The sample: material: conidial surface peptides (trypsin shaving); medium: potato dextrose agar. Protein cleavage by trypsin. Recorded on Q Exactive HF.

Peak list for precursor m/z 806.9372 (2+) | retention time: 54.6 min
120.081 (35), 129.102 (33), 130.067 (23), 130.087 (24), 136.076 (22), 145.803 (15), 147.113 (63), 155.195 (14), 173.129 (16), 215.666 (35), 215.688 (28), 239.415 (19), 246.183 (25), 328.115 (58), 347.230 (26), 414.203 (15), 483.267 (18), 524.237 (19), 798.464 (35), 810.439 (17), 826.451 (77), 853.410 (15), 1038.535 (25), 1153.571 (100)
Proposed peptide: (ac)-ANVRFPVPDDITVK, very strong
Calculated monoisotopic mass: 1611.8621 Da | Error: -1.4 ppm | Intensity explained: 71% | Cleavages seen: 7 of 13 | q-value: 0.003 | Order not fixed by the main ion series: A1-R4, F5-V7, P8-D9
Ion assignments: y1 = 147.113 | y2 = 246.183 | y3 = 347.230 | b4 = 483.267 | b7 = 826.451 | b9 = 1038.535 | b10 = 1153.571 | y1-18 = 129.102 | y1-17 = 130.087 | a7 = 798.464 | int PDD = 328.115 | int PVPDD = 524.237 | Imm-F = 120.081